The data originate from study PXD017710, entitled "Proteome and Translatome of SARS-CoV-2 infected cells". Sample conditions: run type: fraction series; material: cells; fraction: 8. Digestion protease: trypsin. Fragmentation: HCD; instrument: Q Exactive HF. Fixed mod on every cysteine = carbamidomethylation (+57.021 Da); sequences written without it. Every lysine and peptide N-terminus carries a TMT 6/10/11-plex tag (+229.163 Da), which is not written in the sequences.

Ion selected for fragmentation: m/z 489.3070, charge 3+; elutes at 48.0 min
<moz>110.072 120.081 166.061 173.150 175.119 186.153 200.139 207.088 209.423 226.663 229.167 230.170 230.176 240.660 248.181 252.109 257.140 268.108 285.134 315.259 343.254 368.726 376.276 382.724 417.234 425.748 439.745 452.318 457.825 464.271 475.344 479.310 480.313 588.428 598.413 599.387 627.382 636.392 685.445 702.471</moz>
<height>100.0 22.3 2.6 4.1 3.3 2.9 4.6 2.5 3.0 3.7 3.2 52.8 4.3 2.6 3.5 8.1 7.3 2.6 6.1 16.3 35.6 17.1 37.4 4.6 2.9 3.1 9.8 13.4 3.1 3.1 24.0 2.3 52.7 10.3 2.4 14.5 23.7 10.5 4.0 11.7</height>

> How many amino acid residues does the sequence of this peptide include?
Length: 8 residues.

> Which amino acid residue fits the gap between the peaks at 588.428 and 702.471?
The observed gap, 114.043, agrees with the residue mass of asparagine (N), 114.043.

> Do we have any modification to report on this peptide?
None.

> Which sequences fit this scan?
LHFHNLVK
How sure: 0.99
Next best: none close

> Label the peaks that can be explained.
immonium H (110.072), immonium F (120.081), tag ion (230.170), b2++ (240.660), HN internal (252.109), HF-CO internal (257.140), HF internal (285.134), a1 (315.259), b1 (343.254), y1 (376.276), b4++ (382.724), b5++ (439.745), a2 (452.318), y2 (475.344), b2 (480.313), y3 (588.428), a3 (599.387), b3 (627.382), y4-NH3 (685.445), y4 (702.471)

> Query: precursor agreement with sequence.
The calculated m/z comes out at 489.3063, for an error of +1.4 ppm.

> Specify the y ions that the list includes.
y1, y2, y3 and y4.

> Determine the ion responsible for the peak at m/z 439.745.
The peak at m/z 439.745 is assigned to b5++, which represents the first 5 residues (LHFHN), charge 2+.

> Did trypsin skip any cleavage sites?
No missed cleavages.